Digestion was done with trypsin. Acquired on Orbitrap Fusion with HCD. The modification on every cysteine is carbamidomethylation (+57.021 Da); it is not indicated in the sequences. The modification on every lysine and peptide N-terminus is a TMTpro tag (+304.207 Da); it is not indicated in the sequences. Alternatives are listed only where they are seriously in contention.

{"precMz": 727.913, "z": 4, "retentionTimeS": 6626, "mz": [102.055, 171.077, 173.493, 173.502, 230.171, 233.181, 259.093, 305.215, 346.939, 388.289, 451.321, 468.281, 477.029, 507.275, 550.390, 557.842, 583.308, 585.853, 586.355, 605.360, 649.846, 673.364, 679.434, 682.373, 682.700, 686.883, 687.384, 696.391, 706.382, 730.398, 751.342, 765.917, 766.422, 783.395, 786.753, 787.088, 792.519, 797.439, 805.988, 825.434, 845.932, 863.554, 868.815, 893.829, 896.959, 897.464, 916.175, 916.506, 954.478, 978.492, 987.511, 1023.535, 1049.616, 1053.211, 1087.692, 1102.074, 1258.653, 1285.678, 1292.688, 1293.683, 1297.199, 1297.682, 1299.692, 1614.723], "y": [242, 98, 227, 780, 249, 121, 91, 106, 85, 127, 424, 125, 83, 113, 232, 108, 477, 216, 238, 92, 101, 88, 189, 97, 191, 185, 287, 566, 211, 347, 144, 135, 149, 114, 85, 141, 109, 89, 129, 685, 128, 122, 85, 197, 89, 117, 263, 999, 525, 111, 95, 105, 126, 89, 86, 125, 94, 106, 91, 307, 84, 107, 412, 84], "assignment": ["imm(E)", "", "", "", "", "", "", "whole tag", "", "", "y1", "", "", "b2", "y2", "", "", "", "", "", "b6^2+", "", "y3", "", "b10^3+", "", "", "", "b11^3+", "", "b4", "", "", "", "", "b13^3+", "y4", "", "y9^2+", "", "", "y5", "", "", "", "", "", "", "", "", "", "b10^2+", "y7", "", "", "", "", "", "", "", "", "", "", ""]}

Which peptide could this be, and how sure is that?
SDEDKDKEGEALEVK, 99%

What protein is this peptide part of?
Mitochondrial import receptor subunit TOM70 (Tomm70, Q9CZW5), residues 282 to 296; number of other genes with the same peptide: 1.

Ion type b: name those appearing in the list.
b2, b4, b6, b10, b11 and b13.